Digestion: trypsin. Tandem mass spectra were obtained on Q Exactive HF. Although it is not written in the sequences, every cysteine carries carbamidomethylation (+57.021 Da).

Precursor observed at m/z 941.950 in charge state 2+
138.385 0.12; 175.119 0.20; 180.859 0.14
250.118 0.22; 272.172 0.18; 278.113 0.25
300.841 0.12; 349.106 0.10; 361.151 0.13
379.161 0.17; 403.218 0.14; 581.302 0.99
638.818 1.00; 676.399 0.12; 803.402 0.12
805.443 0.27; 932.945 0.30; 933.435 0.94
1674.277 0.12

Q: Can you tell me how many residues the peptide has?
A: 15 residues in total.

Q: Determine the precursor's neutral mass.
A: M = (m/z − 1.00728) × 2 = 1881.885 Da.

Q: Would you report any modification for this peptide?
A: None to report.

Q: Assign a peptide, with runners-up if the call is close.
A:
1. NYTLDDLQDETRFPR (prob. 0.99)

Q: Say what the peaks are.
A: 175.12: y1, 250.12: a2, 272.17: y2, 278.11: b2, 361.15: b3-18, 379.16: b3, 581.30: y9^2, 638.82: y10^2, 676.40: y5, 803.40: y13^2, 805.44: y6, 932.95: prec-18^2, 933.44: prec-17^2

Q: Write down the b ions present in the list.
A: b2 and b3.